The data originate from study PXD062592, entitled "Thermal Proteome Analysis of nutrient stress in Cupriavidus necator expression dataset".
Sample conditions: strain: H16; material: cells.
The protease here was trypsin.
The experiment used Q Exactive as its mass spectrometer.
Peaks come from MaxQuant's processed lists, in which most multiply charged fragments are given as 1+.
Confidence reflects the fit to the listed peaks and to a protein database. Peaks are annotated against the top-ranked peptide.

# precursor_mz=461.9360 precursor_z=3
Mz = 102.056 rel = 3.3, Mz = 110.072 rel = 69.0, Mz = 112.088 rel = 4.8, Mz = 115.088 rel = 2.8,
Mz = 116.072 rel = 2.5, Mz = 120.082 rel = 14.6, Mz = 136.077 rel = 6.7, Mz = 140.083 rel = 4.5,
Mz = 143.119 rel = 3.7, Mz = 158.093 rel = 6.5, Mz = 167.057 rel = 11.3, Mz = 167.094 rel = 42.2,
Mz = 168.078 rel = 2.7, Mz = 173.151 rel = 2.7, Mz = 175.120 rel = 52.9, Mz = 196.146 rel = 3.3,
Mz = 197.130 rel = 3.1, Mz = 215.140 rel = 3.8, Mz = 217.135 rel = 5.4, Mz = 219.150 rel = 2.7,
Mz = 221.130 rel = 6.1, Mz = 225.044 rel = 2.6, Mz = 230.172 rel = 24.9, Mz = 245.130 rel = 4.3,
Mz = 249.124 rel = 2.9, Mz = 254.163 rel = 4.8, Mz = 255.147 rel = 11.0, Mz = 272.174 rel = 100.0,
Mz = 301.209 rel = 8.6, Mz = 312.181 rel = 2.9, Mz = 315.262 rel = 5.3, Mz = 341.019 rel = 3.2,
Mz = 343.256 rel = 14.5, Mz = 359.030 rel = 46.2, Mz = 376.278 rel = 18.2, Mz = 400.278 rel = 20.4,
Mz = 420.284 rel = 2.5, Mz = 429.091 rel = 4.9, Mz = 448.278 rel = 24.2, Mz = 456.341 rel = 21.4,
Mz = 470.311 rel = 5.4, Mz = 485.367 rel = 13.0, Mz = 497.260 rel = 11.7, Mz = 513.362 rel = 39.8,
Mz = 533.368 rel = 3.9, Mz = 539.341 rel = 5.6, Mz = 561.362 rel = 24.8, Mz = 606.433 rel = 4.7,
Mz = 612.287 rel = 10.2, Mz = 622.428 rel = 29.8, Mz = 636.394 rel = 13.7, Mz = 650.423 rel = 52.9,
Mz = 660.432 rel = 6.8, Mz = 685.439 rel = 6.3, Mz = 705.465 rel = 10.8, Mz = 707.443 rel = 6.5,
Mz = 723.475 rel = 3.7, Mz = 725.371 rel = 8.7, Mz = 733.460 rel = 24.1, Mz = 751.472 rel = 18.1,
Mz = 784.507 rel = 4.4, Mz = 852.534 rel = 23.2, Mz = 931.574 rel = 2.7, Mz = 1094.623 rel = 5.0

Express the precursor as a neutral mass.
It is 1382.786 Da, since (m/z − 1.00728) × 3 gives that value.

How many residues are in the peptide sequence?
The peptide has 10 residues.

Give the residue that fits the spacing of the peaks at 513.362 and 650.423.
The gap amounts to 137.061; the matching residue is histidine (H) at residue mass 137.059.

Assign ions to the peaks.
y1+	175.120
y2+	272.174
b1+	343.256
b2+	400.278
b3+	513.362
b4+	650.423
b5+	751.472
y1-NH3+	158.093
y2-H2O+	254.163
y2-NH3+	255.147
b5-H2O+	733.460
b8-H2O+	1094.623
a1+	315.262
a3+	485.367
a4+	622.428
a5+	723.475
int(TF-CO)	221.130
int(TF)	249.124
H immonium	110.072
R-NH3 immonium	112.088
F immonium	120.082
whole tag	230.172

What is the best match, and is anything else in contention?
1. (+229.16)-IGLHTFVDPR [99%]

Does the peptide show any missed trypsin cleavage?
Missed sites: 0.

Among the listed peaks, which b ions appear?
b1, b2, b3, b4 and b5.